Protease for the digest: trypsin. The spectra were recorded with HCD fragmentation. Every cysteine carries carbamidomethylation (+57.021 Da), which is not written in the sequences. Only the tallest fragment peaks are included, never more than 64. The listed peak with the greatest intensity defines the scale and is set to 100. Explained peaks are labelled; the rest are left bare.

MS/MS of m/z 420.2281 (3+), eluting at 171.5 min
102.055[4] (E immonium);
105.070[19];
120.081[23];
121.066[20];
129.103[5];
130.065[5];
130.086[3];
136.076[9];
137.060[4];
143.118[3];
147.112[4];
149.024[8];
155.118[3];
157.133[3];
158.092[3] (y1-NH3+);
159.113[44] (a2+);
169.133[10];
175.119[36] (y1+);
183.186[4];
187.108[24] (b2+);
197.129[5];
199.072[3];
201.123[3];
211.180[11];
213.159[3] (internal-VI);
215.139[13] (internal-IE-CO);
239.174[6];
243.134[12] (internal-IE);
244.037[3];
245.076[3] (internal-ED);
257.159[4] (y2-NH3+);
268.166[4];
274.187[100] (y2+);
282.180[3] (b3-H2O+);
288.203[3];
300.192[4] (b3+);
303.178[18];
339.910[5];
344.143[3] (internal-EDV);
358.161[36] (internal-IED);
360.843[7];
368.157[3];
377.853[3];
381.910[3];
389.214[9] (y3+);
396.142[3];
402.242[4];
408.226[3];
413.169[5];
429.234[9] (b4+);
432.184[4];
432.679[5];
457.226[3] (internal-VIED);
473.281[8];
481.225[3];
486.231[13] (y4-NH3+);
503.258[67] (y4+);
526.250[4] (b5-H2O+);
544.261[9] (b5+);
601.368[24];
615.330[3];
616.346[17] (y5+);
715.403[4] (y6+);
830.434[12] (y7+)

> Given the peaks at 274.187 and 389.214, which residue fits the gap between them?
The observed gap, 115.027, agrees with the residue mass of aspartate (D), 115.027.

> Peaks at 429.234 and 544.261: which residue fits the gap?
Delta = 115.027; match: aspartate (D) (residue mass 115.027).

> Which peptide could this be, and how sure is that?
SVIEDVINDVR
Certainty: very strong, 99%

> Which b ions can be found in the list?
b2, b3, b4 and b5.

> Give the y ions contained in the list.
y1, y2, y3, y4, y5, y6 and y7.

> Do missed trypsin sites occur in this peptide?
Count: 0.